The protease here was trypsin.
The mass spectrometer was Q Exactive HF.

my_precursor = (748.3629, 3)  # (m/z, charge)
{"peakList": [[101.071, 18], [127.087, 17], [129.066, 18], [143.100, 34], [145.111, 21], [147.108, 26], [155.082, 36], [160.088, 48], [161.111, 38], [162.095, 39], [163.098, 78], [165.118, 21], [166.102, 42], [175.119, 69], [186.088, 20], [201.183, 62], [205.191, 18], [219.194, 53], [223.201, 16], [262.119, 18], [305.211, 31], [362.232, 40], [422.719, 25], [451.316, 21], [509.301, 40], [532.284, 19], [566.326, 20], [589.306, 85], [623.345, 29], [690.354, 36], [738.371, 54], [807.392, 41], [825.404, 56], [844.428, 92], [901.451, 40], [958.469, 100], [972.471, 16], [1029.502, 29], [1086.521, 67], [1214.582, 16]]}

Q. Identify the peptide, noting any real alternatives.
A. (itraq8)-GFGGN(deam)SFGGAGAGGPGTGGSNVR (confidence 99%)

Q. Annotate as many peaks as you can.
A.
m/z 175.119: y1
m/z 532.284: y5
m/z 589.306: y6
m/z 690.354: y7
m/z 844.428: y9
m/z 422.719: y9^2
m/z 901.451: y10
m/z 958.469: y11
m/z 362.232: b1
m/z 509.301: b2
m/z 566.326: b3
m/z 623.345: b4
m/z 738.371: b5
m/z 825.404: b6
m/z 972.471: b7
m/z 1029.502: b8
m/z 1086.521: b9
m/z 1214.582: b11
m/z 807.392: b6-H2O
m/z 101.071: GA-CO internal
m/z 127.087: GP-CO internal
m/z 129.066: GA internal
m/z 155.082: GP internal
m/z 186.088: GGA internal
m/z 262.119: FGG internal
m/z 305.211: tag ion

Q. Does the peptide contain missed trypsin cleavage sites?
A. No.

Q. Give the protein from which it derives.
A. Heterogeneous nuclear ribonucleoprotein M (A0A3Q1FUW1), residues 528 to 550.

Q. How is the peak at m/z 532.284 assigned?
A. m/z 532.284 is labelled y5, which refers to the last 5 residues (GSNVR), charge 1+.